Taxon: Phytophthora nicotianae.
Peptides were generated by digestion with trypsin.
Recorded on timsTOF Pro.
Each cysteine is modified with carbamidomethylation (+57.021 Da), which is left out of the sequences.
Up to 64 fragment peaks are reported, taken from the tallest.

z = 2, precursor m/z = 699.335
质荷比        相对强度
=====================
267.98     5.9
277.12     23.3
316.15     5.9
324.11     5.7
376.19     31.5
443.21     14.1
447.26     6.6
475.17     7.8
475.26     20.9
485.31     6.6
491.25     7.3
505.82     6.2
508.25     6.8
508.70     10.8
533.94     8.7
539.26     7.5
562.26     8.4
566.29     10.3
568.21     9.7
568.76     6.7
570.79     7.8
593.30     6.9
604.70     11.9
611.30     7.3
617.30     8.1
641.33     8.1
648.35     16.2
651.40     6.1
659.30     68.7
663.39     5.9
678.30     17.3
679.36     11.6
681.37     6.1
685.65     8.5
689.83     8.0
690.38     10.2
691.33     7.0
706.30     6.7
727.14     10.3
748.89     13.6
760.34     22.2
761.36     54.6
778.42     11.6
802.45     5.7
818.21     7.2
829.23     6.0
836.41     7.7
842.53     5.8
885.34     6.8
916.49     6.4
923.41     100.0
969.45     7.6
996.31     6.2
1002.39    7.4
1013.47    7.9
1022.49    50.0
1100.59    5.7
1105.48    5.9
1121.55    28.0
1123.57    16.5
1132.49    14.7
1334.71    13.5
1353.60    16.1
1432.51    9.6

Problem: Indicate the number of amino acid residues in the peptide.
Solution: It has 13 residues.

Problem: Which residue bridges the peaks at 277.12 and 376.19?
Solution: The gap comes to 99.07. The residue that fits is valine (V), residue mass 99.07.

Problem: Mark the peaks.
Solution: 659.30 = y7, 760.34 = y8 +T, 923.41 = y9 +Y, 1121.55 = y11 +VV, 277.12 = b2 +FE, 376.19 = b3 +V, 475.26 = b4 +V, 836.41 = b7 +YTP, 1022.49 = b9 +AD, 447.26 = a4, 491.25 = EVVY internal

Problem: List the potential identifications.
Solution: FEVVYTPADGGDK, high

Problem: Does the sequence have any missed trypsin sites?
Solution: No missed cleavages.

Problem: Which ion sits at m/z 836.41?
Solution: m/z 836.41 is identified as b7, representing the first 7 residues (FEVVYTP), charge 1+.

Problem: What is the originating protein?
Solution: Isocitrate dehydrogenase [NADP] (AM587_10009468, A0A0W8E0M7), residues 171 to 183; number of other genes with the same peptide: 1.